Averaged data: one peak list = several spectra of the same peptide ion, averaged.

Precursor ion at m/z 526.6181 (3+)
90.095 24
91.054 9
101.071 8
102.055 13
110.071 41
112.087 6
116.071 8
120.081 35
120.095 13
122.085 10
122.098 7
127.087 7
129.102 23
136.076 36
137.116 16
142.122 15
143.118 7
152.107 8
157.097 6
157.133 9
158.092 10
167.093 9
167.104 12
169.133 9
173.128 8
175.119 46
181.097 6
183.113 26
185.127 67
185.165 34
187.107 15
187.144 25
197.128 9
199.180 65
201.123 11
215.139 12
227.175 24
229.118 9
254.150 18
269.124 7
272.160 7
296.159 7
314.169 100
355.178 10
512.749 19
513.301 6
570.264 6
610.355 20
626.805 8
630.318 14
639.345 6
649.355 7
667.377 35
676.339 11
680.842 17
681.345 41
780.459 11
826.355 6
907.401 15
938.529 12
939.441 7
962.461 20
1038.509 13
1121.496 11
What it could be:
* IIVIDVSENR(+10)DER(+10) - 0.99
Mods: a heavy SILAC label on R10 and a heavy SILAC label on R13; Theoretical neutral mass: 1576.8324 Da; Matched intensity: 29%; Protein match: Peptide deformylase (def, P0A6K3); Protein positions: 58-70; Protein's organism: Escherichia coli; Stretches of unproven order: V6-E8, N9-D11
Fragment matches:
90.095 24 ?
91.054 9 ?
101.071 8 ?
102.055 13 Imm-E
110.071 41 ?
112.087 6 ?
116.071 8 ?
120.081 35 ?
120.095 13 ?
122.085 10 ?
122.098 7 ?
127.087 7 ?
129.102 23 ?
136.076 36 ?
137.116 16 ?
142.122 15 ?
143.118 7 ?
152.107 8 ?
157.097 6 ?
157.133 9 ?
158.092 10 ?
167.093 9 ?
167.104 12 ?
169.133 9 ?
173.128 8 ?
175.119 46 ?
181.097 6 ?
183.113 26 ?
185.127 67 y1+
185.165 34 ?
187.107 15 ?
187.144 25 ?
197.128 9 ?
199.180 65 a2+
201.123 11 ?
215.139 12 ?
227.175 24 b2+
229.118 9 ?
254.150 18 ?
269.124 7 ?
272.160 7 ?
296.159 7 y2-H2O+
314.169 100 y2+
355.178 10 y5++
512.749 19 y8++
513.301 6 ?
570.264 6 y9++
610.355 20 ?
626.805 8 y10++
630.318 14 ?
639.345 6 ?
649.355 7 ?
667.377 35 ?
676.339 11 y11++
680.842 17 ?
681.345 41 ?
780.459 11 ?
826.355 6 ?
907.401 15 ?
938.529 12 ?
939.441 7 ?
962.461 20 ?
1038.509 13 ?
1121.496 11 ?

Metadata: The sample originates from Escherichia coli. Peptide fragmentation: HCD.